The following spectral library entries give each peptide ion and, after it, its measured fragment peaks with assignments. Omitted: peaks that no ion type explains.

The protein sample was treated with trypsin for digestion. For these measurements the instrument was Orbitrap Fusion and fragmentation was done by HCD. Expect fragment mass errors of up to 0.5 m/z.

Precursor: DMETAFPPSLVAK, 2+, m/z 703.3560
120.2,13 (F immonium)
147.1,10 (y1+)
219.1,23 (a2+)
247.1,17 (b2+)
376.0,10 (b3+)
459.2,16 (b4-H2O+)
530.2,17 (b5-H2O+)
597.3,15 (y6-NH3+)
614.4,17 (y6+)
711.5,100 (y7+)
712.5,39 (y7+ M+1)
840.5,8 (y8-H2O+)
858.5,38 (y8+)
859.5,16 (y8+ M+1)
929.6,12 (y9+)
1030.6,14 (y10+)
1159.7,11 (y11+)
ID confidence: 99%

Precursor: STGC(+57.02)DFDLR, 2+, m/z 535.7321
157.1,4 (y1-H2O+)
161.0,28 (a2+)
171.1,11 (b2-H2O+)
175.1,11 (y1+)
189.1,23 (b2+)
218.1,7 (a3+)
228.1,10 (b3-H2O+)
246.1,2 (b3+)
271.2,2 (y2-NH3+)
288.2,56 (y2+)
403.3,9 (y3+)
404.2,2 (y3+ M+1)
406.2,3 (b4+)
413.2,8 (y6++)
503.1,17 (b5-H2O+)
526.9,10 (prec-H2O++)
550.3,24 (y4+)
551.3,4 (y4+ M+1)
665.3,42 (y5+)
666.3,13 (y5+ M+1)
783.3,2 (b7+)
825.4,21 (y6+)
826.4,10 (y6+ M+1)
882.4,100 (y7+)
883.4,39 (y7+ M+1)
983.5,2 (y8+)
ID confidence: 99%

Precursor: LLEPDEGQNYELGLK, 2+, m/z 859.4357
129.0,12 (y1-H2O+)
147.1,11 (y1+)
199.2,53 (a2+)
227.2,44 (b2+)
243.2,15 (y2-NH3+)
260.1,8 (y2+)
317.2,12 (y3+)
356.3,8 (b3+)
430.3,18 (y4+)
682.1,100 (y12++)
722.4,8 (y6+)
818.5,9 (y7-H2O+)
836.4,14 (y7+)
946.6,8 (y8-H2O+)
996.5,7 (b9+)
1021.6,32 (y9+)
1022.6,17 (y9+ M+1)
1362.6,34 (y12+)
ID confidence: 99%

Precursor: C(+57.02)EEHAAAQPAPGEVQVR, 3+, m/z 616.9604
175.2,13 (y1+)
392.8,45 (y7++)
449.2,33 (b8++)
497.9,25 (b9++)
501.4,12 (y4+)
576.3,23 (y11++)
687.4,11 (y6+)
769.3,19 (b7+)
784.4,100 (y7+)
785.4,43 (y7+ M+1)
897.4,48 (b8+)
898.4,19 (b8+ M+1)
952.5,14 (y9+)
ID confidence: 99%